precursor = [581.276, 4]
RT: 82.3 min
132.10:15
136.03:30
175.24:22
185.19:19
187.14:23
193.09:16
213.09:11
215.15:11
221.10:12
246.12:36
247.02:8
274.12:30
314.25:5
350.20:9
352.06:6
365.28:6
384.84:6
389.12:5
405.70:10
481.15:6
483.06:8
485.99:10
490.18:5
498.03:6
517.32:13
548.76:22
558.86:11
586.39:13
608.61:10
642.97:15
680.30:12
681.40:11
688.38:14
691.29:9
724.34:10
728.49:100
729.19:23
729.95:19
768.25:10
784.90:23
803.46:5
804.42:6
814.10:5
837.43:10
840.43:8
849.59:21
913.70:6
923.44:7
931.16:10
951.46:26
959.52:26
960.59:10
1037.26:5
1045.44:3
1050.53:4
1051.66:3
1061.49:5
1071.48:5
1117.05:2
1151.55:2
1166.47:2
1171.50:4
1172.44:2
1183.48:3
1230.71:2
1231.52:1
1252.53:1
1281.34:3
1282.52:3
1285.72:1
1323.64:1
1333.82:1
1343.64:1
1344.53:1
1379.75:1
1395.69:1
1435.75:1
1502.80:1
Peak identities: y11++ 728.49 | a2+ 246.12 | b2+ 274.12 | imm Y 136.03 | y15++ 959.52 | y12++ 784.90 | y8++ 548.76 | y1+ 175.24 | y13++ 849.59 | y5+ 688.38 | y10++ 680.30 | y11+++ 485.99 | y14++ 931.16 | y13-H2O++ 840.43 | y7-NH3+ 923.44 | y3+ 389.12 | y6+ 803.46
Best match: SWMGYELPFDRHDWIVDR (confidence 0.99)
Mods: none; Formula: C107H148N28O29S; Share of listed intensity explained: 46%; Backbone bonds with an ion: 12 of 17

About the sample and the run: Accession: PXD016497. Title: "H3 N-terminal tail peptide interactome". Source organism: Xenopus laevis. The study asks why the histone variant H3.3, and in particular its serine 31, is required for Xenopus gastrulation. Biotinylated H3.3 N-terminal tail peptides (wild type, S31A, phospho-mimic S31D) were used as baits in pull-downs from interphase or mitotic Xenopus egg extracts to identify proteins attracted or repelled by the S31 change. Streptavidin beads carrying biotinylated H3.3 tail peptides incubated with interphase or mitotic egg extracts, washed, on-bead trypsin/LysC digestion, C18 StageTip desalting; RSLCnano nanoLC coupled to an Orbitrap Fusion Tribrid; Sequest HF search (Proteome Discoverer). Sample conditions: material: egg extract; extract: biotinylated H3.3 N-terminal tail peptide pull-down, streptavidin beads. The sample was digested using trypsin. Fragmented using HCD. Fragment m/z values are accurate only to about 0.5.